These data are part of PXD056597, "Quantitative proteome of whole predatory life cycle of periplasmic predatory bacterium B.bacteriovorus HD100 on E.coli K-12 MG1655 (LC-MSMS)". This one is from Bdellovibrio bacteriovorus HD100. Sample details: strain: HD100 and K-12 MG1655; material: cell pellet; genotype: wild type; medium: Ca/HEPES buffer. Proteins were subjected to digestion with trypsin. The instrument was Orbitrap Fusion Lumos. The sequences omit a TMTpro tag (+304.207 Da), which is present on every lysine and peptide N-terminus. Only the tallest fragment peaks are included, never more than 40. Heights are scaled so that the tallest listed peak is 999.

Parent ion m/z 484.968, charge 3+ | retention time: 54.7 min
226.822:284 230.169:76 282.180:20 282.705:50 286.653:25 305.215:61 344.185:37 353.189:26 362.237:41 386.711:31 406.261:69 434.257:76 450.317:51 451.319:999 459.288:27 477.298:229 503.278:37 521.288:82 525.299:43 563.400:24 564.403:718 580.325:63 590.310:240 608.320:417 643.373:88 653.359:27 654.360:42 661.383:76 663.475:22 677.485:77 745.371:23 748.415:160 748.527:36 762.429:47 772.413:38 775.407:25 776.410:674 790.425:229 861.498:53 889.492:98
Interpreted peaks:
ion	m/z
y1	451.319
y2	564.403
y2^2	282.705
y3	677.485
y4	748.527
b1	434.257
b2	521.288
b3	608.320
b5	776.410
b6	889.492
b2-H2O	503.278
b3-H2O	590.310
a1	406.261
a3	580.325
a5	748.415
a6	861.498
internal-PAI	282.180
tag ion	305.215
Candidate sequences:
* ESSPAIIK	99%
PTMs: only the fixed ones | Calculated monoisotopic mass: 1451.8845 Da | Matched intensity: 72% | Bonds covered: 7 of 7 | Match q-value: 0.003 | Protein match: Pmm protein (pmm, Q6MRQ8)